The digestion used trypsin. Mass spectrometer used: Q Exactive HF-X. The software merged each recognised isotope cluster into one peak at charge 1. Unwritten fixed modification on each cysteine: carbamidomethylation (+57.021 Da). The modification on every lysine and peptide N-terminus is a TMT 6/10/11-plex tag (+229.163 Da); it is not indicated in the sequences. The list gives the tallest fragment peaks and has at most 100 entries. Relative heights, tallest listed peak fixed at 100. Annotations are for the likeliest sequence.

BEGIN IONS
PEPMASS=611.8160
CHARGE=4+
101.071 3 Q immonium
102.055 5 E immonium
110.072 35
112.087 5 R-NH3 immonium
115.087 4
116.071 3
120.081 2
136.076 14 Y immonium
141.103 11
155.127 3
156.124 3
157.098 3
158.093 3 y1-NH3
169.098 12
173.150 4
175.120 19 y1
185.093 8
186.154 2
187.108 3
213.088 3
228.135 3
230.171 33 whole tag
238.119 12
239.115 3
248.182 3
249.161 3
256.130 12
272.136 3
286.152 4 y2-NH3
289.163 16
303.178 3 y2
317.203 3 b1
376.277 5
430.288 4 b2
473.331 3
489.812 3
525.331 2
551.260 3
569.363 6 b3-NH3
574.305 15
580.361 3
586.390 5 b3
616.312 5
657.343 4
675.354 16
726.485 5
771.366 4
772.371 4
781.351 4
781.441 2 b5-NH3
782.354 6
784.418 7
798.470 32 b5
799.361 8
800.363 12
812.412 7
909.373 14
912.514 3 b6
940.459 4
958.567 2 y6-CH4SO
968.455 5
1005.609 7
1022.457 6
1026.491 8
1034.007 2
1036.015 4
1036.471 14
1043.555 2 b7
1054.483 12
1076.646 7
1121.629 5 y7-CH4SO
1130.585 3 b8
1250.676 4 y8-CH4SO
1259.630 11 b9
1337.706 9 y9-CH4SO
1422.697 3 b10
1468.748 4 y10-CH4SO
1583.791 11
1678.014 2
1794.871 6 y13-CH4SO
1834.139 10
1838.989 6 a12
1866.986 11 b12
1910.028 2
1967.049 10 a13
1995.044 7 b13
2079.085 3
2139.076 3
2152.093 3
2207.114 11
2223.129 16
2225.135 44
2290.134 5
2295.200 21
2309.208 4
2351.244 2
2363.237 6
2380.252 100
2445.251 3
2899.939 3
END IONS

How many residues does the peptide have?
16 residues in total.

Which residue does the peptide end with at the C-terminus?
Arginine, R.

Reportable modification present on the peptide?
Yes, as follows: oxidation on M14.

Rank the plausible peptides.
SIRPDNMSEYSKQM(ox)QR
ID confidence: near certain, 99%
Alternatives: none close

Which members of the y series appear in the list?
y1 and y2.